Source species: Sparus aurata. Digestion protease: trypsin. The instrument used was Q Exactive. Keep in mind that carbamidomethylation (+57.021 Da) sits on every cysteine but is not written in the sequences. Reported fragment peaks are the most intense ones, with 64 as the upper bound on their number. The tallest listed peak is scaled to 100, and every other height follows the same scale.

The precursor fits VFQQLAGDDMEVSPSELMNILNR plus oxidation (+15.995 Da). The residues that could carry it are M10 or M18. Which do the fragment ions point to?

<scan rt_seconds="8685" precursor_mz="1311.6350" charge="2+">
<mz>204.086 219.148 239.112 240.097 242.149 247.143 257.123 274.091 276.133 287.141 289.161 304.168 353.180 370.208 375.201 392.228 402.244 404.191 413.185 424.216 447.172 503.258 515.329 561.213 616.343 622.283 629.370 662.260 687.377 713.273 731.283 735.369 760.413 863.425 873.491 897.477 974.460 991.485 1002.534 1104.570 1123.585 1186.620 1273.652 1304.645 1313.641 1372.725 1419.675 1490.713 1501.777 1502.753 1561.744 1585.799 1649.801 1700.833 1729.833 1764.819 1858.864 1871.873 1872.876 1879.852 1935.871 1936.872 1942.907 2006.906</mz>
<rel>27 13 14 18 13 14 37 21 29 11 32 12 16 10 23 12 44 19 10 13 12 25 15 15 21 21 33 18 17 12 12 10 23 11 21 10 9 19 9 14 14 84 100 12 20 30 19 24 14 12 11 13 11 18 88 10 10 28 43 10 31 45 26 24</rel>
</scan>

ion(s): y10 at 1186.620, y11 at 1273.652 and y12 at 1372.725 | fits: M10 | does not fit: M18. Answer: M10 (VFQQLAGDDM[+15.9949]EVSPSELMNILNR).

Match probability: 0.99
Fragment annotation:
219.148,a2
242.149,internal QL
247.143,b2
257.123,internal QQ
276.133,internal FQ
289.161,y2
370.208,internal QQL
375.201,b3
402.244,y3
404.191,internal FQQ
503.258,b4
515.329,y4
616.343,b5
629.370,y5
687.377,b6
760.413,y6
873.491,y7
974.460,b9
1002.534,y8
1186.620,y10
1273.652,y11
1372.725,y12
1871.873,y17-CH4SO
1872.876,y17-CH4SO isotope
1935.871,y17
1936.872,y17 isotope
1942.907,y18-CH4SO
2006.906,y18